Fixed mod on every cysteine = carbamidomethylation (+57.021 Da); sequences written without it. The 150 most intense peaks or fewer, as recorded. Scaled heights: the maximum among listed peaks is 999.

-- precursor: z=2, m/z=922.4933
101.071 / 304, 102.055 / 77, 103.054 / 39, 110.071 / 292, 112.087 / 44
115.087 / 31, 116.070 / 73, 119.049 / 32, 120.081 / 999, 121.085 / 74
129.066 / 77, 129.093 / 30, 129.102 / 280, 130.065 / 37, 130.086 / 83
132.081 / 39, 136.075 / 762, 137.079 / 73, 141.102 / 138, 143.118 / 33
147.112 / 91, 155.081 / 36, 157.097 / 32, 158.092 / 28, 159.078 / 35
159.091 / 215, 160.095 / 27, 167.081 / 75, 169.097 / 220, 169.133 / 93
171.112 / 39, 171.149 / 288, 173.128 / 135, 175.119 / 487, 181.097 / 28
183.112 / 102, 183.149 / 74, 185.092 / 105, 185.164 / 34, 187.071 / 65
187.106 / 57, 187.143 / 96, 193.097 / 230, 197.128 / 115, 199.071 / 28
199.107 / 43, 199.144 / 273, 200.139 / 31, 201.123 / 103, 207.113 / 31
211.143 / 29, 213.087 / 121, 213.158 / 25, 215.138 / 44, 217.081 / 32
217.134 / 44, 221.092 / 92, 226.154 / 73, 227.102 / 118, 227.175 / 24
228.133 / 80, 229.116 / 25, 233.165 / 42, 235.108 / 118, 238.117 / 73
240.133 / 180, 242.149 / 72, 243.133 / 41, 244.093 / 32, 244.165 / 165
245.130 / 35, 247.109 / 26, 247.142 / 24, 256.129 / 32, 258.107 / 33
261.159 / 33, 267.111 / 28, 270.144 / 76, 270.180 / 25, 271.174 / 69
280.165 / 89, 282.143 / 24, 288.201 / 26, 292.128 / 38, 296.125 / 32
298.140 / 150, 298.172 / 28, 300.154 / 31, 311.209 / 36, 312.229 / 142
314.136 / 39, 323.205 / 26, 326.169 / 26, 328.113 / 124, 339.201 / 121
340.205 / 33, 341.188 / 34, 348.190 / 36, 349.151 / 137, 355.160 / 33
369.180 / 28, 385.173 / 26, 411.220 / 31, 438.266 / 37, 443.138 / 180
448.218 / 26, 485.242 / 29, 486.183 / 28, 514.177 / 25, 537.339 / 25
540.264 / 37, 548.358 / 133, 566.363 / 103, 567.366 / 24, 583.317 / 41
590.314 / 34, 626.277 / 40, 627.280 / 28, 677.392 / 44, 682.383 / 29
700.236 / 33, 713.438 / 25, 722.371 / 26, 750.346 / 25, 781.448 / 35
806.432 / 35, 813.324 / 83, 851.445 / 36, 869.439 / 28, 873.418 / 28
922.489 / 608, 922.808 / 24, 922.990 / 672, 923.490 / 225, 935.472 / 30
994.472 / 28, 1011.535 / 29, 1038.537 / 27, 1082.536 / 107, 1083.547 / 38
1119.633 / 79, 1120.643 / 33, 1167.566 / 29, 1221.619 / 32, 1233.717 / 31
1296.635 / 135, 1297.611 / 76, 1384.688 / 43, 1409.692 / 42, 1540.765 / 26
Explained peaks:
102.055: Imm-E
112.087: Imm-R-17
120.081: Imm-F
121.085: Imm-F 13C
136.075: Imm-Y
137.079: Imm-Y 13C
158.092: y1-17
171.149: a2
175.119: y1
199.144: b2
271.174: y2-17
288.201: y2
312.229: b3
548.358: y4
677.392: y5
806.432: y6
922.489: precursor^2+
922.990: precursor^2+ 13C
923.490: precursor^2+ 13C2
935.472: y7
1038.537: b8
1082.536: y8
1083.547: y8 13C
1167.566: b9
1221.619: y9-17
1296.635: b10
1384.688: y10-17
1409.692: b11
Likeliest peptide: VVLMYRFEEELFLR
Certainty: confident, 99%
PTMs: none; Elemental formula: C87H134N20O22S; Mass error: +1.0 ppm; Cleavages seen: 10 of 13; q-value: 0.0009; Precursor neutral mass: 1842.972 Da; Residues whose order the peaks leave open: M4-R6

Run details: Digestion: trypsin. Mass spectrometer: Q Exactive. Fragmentation method: HCD.